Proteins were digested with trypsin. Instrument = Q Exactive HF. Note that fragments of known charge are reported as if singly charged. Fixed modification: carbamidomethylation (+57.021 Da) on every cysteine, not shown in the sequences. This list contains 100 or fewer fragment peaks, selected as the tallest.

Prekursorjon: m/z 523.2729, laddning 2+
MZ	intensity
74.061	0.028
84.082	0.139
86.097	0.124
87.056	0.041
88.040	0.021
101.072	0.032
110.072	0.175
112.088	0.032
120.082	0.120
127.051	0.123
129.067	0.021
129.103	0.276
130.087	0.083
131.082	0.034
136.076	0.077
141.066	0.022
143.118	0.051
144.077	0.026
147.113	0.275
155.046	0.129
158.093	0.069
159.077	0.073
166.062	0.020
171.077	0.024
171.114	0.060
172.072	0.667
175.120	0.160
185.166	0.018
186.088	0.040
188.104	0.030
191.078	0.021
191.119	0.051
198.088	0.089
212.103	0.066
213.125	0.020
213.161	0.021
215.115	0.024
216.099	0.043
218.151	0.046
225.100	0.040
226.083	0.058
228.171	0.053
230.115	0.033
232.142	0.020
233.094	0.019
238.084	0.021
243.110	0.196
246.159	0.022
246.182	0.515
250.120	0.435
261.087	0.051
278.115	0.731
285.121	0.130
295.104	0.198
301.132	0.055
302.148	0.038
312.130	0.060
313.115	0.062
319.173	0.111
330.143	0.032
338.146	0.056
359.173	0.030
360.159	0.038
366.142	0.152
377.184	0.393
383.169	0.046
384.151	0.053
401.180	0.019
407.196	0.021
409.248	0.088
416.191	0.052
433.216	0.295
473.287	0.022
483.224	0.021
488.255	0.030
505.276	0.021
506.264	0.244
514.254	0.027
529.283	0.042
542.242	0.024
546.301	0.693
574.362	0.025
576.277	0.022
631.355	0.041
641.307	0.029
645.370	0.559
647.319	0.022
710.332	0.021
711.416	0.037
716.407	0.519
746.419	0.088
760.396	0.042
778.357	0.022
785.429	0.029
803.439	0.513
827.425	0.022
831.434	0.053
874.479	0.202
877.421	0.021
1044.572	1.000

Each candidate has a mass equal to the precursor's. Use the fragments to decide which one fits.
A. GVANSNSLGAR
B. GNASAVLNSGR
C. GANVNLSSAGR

Option B, GNASAVLNSGR. Matched b and y ions by option: 2 for A, 13 for B and 5 for C.

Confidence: 99%
Assignments:
175.120	y1
232.142	y2
319.173	y3
433.216	y4
546.301	y5
645.370	y6
716.407	y7
803.439	y8
874.479	y9
172.072	b2
243.110	b3
330.143	b4
401.180	b5
158.093	y1-NH3
302.148	y3-NH3
416.191	y4-NH3
785.429	y8-H2O
155.046	b2-NH3
225.100	b3-H2O
226.083	b3-NH3
312.130	b4-H2O
313.115	b4-NH3
383.169	b5-H2O
384.151	b5-NH3
483.224	b6-NH3
144.077	a2
215.115	a3
131.082	int(AS-CO)
141.066	int(AS-H2O)
143.118	int(AV-CO)
159.077	int(AS)
171.114	int(AV)
185.166	int(VL-CO)
186.088	int(NA)
212.103	int(ASA-H2O)
213.161	int(VL)
230.115	int(ASA)
86.097	Imm-L/I
87.056	Imm-N
112.088	Imm-R-NH3